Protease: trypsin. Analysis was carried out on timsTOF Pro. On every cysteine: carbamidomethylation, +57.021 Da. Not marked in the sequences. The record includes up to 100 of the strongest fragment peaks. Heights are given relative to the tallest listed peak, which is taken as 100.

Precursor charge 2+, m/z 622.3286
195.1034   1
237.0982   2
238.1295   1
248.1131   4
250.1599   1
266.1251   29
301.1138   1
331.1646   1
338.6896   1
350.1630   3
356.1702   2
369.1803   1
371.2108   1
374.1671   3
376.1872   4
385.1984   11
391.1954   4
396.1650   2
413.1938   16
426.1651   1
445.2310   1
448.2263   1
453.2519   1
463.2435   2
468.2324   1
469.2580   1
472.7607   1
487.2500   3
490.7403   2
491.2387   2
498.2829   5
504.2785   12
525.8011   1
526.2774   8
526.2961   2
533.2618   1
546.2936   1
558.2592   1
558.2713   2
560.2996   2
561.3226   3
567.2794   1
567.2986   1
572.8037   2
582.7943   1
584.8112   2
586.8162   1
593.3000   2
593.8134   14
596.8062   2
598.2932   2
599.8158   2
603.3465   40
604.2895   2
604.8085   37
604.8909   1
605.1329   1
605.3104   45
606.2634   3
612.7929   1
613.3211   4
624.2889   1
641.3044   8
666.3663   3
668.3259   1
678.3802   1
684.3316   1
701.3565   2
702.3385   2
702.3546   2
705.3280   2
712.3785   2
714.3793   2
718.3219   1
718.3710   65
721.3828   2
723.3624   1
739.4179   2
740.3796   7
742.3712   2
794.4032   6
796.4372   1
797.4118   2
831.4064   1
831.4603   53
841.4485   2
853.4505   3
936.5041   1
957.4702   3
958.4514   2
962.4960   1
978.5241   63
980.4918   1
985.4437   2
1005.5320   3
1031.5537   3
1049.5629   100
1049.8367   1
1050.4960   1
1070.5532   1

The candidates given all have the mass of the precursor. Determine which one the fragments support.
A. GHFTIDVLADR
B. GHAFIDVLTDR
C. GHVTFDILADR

B, which is GHAFIDVLTDR.

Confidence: very high, 99%
Peak identities: a3 = 238.1295, b3-H2O = 248.1131, b3 = 266.1251, internal HAF = 356.1702, y3-NH3 = 374.1671, internal FID = 376.1872, a4 = 385.1984, y3 = 391.1954, b4 = 413.1938, internal HAFI = 469.2580, y4-NH3 = 487.2500, a5 = 498.2829, y4 = 504.2785, b5 = 526.2774, y10-H2O++ = 584.8112, y10++ = 593.8134, y5 = 603.3465, prec-H2O++ = 613.3211, b6 = 641.3044, a7 = 712.3785, y6 = 718.3710, b7 = 740.3796, y7 = 831.4603, b8 = 853.4505, b9-H2O = 936.5041, y8 = 978.5241, y9-H2O = 1031.5537, y9 = 1049.5629